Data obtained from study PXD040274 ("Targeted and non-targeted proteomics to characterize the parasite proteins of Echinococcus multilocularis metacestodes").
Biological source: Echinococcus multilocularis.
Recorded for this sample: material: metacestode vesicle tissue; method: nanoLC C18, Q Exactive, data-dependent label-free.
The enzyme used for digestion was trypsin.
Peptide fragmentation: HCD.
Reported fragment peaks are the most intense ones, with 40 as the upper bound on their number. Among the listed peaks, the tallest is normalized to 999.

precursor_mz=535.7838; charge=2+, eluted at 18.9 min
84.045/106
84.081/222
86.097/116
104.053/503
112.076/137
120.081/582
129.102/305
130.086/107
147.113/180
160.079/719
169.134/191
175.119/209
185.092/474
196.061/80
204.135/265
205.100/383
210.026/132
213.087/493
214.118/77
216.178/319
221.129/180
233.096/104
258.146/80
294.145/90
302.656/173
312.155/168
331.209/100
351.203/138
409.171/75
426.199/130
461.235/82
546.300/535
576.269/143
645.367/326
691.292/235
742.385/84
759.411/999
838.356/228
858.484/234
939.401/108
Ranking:
1) DPVNVSQGVR, probability 99%
Modifications: none
Formula: C44H75N15O16
Explained intensity: 41%
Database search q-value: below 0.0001
Protein match: Syndecan binding protein syntenin (EmuJ_000453900, A0A068Y2H8)
Observed mass: 1069.553 Da
Labelled peaks:
- 84.045: imm. Q-NH3
- 175.119: y1
- 185.092: a2
- 213.087: b2
- 294.145: b3-H2O
- 312.155: b3
- 331.209: y3
- 409.171: b4-NH3
- 426.199: b4
- 546.300: y5
- 645.367: y6
- 742.385: y7-NH3
- 759.411: y7
- 858.484: y8
Probably mixed in: MTFDDNAEK, 2+, precursor 535.73. Ions: y1 147.113, b2 233.096, y4 461.235, y6 691.292, y7 838.356, y8 939.401